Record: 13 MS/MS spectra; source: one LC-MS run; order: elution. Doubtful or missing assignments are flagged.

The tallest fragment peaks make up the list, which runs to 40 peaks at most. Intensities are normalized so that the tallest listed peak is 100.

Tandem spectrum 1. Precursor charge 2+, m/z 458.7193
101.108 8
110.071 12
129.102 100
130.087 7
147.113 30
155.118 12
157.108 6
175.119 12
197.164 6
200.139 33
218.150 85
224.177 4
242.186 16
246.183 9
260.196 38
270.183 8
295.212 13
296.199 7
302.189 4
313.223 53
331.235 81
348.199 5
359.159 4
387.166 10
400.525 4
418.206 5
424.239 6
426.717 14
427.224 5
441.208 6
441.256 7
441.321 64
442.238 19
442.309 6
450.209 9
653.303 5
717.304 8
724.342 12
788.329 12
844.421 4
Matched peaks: 101.108 a1, 110.071 immonium H, 157.108 y1-H2O, 175.119 y1, 200.139 b2, 359.159 y5^2+, 426.717 parent-CH4SO^2+, 450.209 parent-NH3^2+, 653.303 y5-CH4SO, 717.304 y5, 788.329 y6
Plausible peptides:
- KAEEM(+15.99)HR [0.90]
Modifications: oxidation on M5
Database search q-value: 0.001
Source protein: Sel1 domain protein repeat-containing protein (Amuc_1976, B2UNS3)
Stretches of unproven order: E3-H6

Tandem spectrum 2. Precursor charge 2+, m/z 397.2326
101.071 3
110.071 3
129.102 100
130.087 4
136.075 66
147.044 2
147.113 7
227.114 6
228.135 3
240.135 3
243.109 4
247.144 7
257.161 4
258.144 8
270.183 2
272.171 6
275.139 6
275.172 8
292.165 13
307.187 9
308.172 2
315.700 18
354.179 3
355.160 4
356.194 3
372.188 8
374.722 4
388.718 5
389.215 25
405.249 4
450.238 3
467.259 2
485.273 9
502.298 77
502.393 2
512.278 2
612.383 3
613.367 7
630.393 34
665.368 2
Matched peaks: 129.102 y1-H2O, 130.087 y1-NH3, 136.075 immonium Y, 147.113 y1, 275.139 b2-NH3, 292.165 b2, 356.194 internal ANLG, 388.718 parent-NH3^2+, 485.273 y5-NH3, 502.298 y5, 665.368 y6
Plausible peptides:
- KYANLGK [0.85]
Modifications: none
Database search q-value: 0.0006
Source protein: DUF3450 domain-containing protein (AMLFYP55_02432, A0A6N2T404)
Stretches of unproven order: A3-G6

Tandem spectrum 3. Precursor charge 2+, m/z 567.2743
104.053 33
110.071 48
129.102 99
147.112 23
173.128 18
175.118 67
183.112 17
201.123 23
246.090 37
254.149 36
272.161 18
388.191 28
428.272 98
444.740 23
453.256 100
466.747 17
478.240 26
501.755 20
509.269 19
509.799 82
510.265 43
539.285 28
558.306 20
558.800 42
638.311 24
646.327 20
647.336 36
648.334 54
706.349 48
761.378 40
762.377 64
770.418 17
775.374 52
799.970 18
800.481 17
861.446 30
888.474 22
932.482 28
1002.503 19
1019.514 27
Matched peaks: 104.053 immonium M, 110.071 immonium H, 129.102 y1-H2O, 147.112 y1, 201.123 y2-NH3, 246.090 b2, 388.191 y6^2+, 444.740 y7^2+, 501.755 y8^2+, 509.269 y4, 638.311 y5, 775.374 y6, 888.474 y7, 1002.503 y8
Plausible peptides:
- MNIHEYQAK [0.99]
Modifications: none
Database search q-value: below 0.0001
Source protein: Succinate--CoA ligase [ADP-forming] subunit beta (sucC, B2UMH5)
Stretches of unproven order: Y6-A8

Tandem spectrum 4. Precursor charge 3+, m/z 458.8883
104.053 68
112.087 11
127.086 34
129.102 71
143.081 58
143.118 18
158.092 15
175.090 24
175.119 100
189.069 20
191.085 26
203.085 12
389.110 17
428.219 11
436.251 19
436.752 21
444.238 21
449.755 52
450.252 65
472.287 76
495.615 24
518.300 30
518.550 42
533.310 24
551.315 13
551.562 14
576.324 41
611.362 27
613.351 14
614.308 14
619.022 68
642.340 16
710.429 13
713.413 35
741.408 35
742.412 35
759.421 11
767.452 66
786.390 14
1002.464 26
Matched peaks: 104.053 immonium M, 129.102 y1-H2O, 175.090 a2, 203.085 b2, 614.308 y5, 786.390 y7, 1002.464 y9
Plausible peptides:
- AMAVSETAWGSHK [0.90]
Modifications: none
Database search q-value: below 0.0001
Source protein: beta-N-acetylhexosaminidase (Amuc_1032, B2UQX3)
Stretches of unproven order: A1-M2, A3-V4, S5-E6, T7-A8, W9-K13

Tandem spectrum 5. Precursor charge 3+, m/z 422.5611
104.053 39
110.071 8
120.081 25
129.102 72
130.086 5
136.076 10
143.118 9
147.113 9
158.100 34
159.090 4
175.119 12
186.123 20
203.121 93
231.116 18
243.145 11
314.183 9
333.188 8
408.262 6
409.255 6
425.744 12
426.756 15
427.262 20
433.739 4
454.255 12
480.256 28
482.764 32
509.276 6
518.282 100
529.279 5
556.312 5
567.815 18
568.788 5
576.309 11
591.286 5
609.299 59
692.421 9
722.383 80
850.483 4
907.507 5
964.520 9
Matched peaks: 104.053 immonium M, 120.081 immonium F, 175.119 y1, 186.123 internal GK, 203.121 a2, 231.116 b2, 243.145 internal GGK, 314.183 internal AGGK, 333.188 y3, 425.744 y7^2+, 454.255 y8^2+, 480.256 y4, 482.764 y9^2+, 509.276 y10-H2O^2+, 518.282 y10^2+, 567.815 y11^2+, 591.286 y5-H2O, 609.299 y5, 722.383 y6, 850.483 y7, 907.507 y8, 964.520 y9
Plausible peptides:
- MVAGGKLEFTGR [0.99]
Modifications: none
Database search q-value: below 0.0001
Source protein: Transferase hexapeptide repeat containing protein (Amuc_0814, B2UQB2)
Stretches of unproven order: T10-G11

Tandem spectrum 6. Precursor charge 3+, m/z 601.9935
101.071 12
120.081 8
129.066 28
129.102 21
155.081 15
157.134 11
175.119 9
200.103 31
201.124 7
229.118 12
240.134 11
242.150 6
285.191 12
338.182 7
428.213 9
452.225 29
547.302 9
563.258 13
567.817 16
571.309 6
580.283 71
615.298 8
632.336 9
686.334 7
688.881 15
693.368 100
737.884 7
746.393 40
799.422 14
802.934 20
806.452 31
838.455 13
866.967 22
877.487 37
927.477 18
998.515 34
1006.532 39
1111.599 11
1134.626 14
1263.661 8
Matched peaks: 101.071 a2, 129.066 b2, 175.119 y1, 200.103 b3, 201.124 internal LD-CO, 229.118 internal LD, 242.150 internal LQ, 338.182 y2, 428.213 b5, 452.225 y3, 547.302 b11-H2O^2+, 563.258 y4-NH3, 567.817 y9^2+, 580.283 y4, 632.336 y10^2+, 688.881 y11^2+, 693.368 y5, 737.884 y12-NH3^2+, 746.393 y12^2+, 802.934 y13^2+, 806.452 y6, 838.455 y14^2+, 866.967 y15^2+, 877.487 y7, 927.477 b9, 998.515 b10, 1006.532 y8, 1111.599 b11, 1134.626 y9, 1263.661 y10
Plausible peptides:
- AGALDLEKEAILQNYR [0.99]
Modifications: none
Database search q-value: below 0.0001
Source protein: Uncharacterized protein (Amuc_0533, B2UP01)
Stretches of unproven order: none

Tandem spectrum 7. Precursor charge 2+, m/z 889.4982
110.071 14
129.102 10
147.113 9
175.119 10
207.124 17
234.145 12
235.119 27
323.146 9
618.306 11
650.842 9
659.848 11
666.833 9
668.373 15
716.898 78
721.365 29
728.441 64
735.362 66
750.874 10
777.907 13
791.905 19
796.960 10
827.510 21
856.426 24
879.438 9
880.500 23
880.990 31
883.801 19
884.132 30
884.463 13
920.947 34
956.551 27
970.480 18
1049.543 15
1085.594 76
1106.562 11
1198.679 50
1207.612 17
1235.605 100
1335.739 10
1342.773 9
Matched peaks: 110.071 immonium H, 129.102 y1-H2O, 147.113 y1, 234.145 y2, 323.146 b3, 650.842 b13-H2O^2+, 659.848 b13^2+, 796.960 y15^2+, 880.500 parent-H2O^2+, 880.990 parent-NH3^2+, 1342.773 y13
Plausible peptides:
- QGHLNQSLGLAQALISK [0.90]
Modifications: none
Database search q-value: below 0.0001
Source protein: Nucleoside-diphosphate sugar epimerase (Amuc_0441, B2UNG7)
Stretches of unproven order: Q1-G2, N5-A13

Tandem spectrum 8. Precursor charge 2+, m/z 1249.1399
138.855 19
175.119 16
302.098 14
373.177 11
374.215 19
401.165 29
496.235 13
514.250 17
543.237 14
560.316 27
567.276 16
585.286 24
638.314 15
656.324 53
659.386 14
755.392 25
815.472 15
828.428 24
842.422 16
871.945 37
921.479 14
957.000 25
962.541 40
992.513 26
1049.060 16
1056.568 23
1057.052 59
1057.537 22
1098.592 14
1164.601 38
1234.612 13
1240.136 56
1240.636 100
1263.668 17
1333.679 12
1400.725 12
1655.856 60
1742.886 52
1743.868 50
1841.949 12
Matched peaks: 175.119 y1, 302.098 b3, 374.215 y3, 401.165 b4, 496.235 b5-H2O, 514.250 b5, 560.316 y5, 567.276 b6-H2O, 585.286 b6, 638.314 b7-H2O, 656.324 b7, 659.386 y6, 755.392 b8, 815.472 y8, 828.428 y16^2+, 842.422 b9, 871.945 y17^2+, 921.479 y18^2+, 957.000 y19^2+, 962.541 y9, 992.513 y20^2+, 1049.060 y21^2+, 1098.592 y22^2+, 1164.601 y11, 1234.612 b13, 1240.136 parent-H2O^2+, 1240.636 parent-NH3^2+, 1263.668 y12, 1333.679 b14, 1400.725 y13, 1655.856 y16, 1742.886 y17, 1841.949 y18
Plausible peptides:
- EGDVIAAVSPTGHVSDFGVVSVAQR [0.99]
Modifications: none
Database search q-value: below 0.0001
Source protein: PDZ/DHR/GLGF domain protein (Amuc_0175, B2ULX5)
Stretches of unproven order: E1-D3, P10-G12, S15-D16, G18-V19, S21-V22, A23-Q24

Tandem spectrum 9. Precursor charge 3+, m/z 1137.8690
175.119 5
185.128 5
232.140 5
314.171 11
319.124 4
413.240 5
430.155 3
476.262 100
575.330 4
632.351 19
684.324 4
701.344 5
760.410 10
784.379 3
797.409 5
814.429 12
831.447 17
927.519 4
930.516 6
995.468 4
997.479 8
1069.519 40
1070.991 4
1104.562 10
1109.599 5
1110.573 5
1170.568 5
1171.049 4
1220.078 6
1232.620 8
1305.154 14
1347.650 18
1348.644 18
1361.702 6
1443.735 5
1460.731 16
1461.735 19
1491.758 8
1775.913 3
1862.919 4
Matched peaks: 175.119 y1, 430.155 b4, 784.379 y8, 997.479 y11, 1069.519 y21^2+, 1110.573 y12, 1170.568 y23^2+, 1220.078 y24^2+, 1305.154 y26^2+, 1361.702 y27^2+, 1491.758 y29^2+
Plausible peptides:
- ADDQPYLGIVSDPRWDGEGVMIGGVEAGSGAHR [0.90]
Modifications: none
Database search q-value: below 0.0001
Source protein: PDZ/DHR/GLGF domain protein (Amuc_0175, B2ULX5)
Stretches of unproven order: A1-Q4, P5-Y6, G8-I9, S11-D12, P13-M21, G23-V25, E26-H32

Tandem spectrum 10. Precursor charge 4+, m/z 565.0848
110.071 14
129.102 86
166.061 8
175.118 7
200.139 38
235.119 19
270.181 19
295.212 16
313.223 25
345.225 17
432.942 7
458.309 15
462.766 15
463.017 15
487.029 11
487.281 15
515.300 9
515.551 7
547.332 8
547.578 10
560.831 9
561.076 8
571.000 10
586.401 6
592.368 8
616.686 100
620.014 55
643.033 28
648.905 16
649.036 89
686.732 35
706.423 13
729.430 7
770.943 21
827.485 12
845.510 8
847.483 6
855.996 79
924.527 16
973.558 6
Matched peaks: 110.071 immonium H, 175.118 y1, 200.139 b2, 235.119 internal PH, 295.212 b3-H2O, 313.223 b3, 345.225 y3, 432.942 y11^3+, 458.309 y4, 487.029 y17^4+, 487.281 y17^4+ M+1, 515.300 y18^4+, 515.551 y18^4+ M+1, 547.332 b5, 560.831 parent-NH3^4+, 571.000 y15^3+, 586.401 y5, 592.368 y10^2+, 616.686 y16^3+, 648.905 y11^2+, 649.036 y17^3+, 686.732 y18^3+, 706.423 y12^2+, 729.430 y19^3+, 770.943 y13^2+, 827.485 y14^2+, 847.483 y15-NH3^2+, 855.996 y15^2+, 924.527 y16^2+
Plausible peptides:
- AKLPHGLEDLIRQAEKLGIR [0.99]
Modifications: none
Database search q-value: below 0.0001
Source protein: Alpha-galactosidase (Amuc_0855, B2UQF3)
Stretches of unproven order: I11-E15, G18-I19

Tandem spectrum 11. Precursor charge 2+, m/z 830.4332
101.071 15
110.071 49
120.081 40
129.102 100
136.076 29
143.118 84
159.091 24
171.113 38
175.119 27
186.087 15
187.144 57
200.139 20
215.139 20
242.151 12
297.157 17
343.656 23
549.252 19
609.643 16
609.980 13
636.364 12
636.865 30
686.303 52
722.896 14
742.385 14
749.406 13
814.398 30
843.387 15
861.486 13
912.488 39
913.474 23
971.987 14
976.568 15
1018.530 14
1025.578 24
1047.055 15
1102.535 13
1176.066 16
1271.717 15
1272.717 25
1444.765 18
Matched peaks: 120.081 immonium F, 175.119 y1, 742.385 y7, 912.488 y9, 1025.578 y10
Plausible peptides:
- DATFSILGLDNGIAPR [0.90]
Modifications: none
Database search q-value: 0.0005
Source protein: Aconitate hydratase (citB, A0A6N2V177)
Stretches of unproven order: D1-I6, G8-L9, D10-P15

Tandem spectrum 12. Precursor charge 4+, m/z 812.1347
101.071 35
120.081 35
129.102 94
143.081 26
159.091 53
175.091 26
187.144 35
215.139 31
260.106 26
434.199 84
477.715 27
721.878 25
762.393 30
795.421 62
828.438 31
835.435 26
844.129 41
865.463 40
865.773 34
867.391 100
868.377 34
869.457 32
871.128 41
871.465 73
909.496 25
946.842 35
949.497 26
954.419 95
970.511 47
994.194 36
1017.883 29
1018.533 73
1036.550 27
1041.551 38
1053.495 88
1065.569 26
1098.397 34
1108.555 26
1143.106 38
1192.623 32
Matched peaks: 101.071 immonium Q, 120.081 immonium F, 129.102 y1-H2O, 159.091 immonium W, 175.091 a2, 260.106 b3, 434.199 y7^2+, 477.715 y8^2+, 867.391 y7, 954.419 y8, 1053.495 y9, 1098.397 b10
Plausible peptides:
- AMGMQFMDDAIWQKLQQGIVSPEEAYMK [0.60]

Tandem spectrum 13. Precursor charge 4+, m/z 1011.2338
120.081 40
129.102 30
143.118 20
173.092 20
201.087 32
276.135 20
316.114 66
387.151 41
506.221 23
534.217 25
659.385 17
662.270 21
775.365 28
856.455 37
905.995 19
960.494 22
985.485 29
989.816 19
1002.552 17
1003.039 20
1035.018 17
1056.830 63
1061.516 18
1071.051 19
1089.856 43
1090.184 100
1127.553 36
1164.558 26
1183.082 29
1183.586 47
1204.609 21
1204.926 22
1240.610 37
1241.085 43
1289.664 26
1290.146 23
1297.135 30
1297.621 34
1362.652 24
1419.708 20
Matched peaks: 120.081 immonium F, 173.092 a2, 201.087 b2, 276.135 internal FQ, 316.114 b3, 387.151 b4, 506.221 a5, 534.217 b5, 659.385 y5, 662.270 b6, 775.365 b7, 960.494 y7, 1056.830 y27^3+, 1089.856 y28^3+, 1090.184 y28^3+ M+1, 1127.553 y29^3+, 1183.082 y20^2+, 1183.586 y20^2+ M+1, 1240.610 y21^2+, 1297.135 y22^2+, 1362.652 y23^2+
Plausible peptides:
- AEDAFQLVSDELMLDGNARQNLATFCQTWDEKQVR [0.90]
Modifications: none
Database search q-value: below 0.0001
Source protein: Glutamate decarboxylase (Amuc_0372, B2UN99)
Stretches of unproven order: A1-E2, S9-L12, G16-T28, W29-D30, E31-R35

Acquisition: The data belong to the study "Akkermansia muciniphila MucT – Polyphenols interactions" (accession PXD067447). Taxonomy: Akkermansia muciniphila ATCC BAA-835. Sample conditions: strain: MucT (ATCC BAA-835); material: cells; medium: basal medium; treatment: vehicle control; time: 21 h. Digestion enzyme: trypsin. The peptide ions were fragmented by HCD; the mass spectrometer was Orbitrap Exploris 480.